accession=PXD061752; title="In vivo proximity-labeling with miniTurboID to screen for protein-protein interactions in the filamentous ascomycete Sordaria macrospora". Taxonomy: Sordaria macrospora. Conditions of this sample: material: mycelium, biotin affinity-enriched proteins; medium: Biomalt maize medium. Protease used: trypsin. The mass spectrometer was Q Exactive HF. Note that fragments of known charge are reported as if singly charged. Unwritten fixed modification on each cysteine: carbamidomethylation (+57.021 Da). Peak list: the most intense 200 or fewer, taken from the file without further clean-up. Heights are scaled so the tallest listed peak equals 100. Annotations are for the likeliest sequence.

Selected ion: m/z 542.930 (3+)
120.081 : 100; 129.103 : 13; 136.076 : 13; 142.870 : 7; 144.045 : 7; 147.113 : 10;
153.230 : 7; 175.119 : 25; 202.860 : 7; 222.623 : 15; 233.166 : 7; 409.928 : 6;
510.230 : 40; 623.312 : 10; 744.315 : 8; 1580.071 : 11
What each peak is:
- Imm-F, 120.081
- Imm-Y, 136.076
- y(1)+, 175.119
- y(4)+, 510.230
- y(5)+, 623.312
- b(7)+, 744.315
First choice: KADNEGELFIGYDR (90%)
Modifications: none
Intensity explained: 68%
Source protein: Catalase-peroxidase (katG, A0A8S8ZXI8)
Protein positions: 634-647
Organism: Sordaria macrospora
Measured neutral mass: 1625.768 Da
Order taken from the database: K1-E7, L8-F9, G11-D13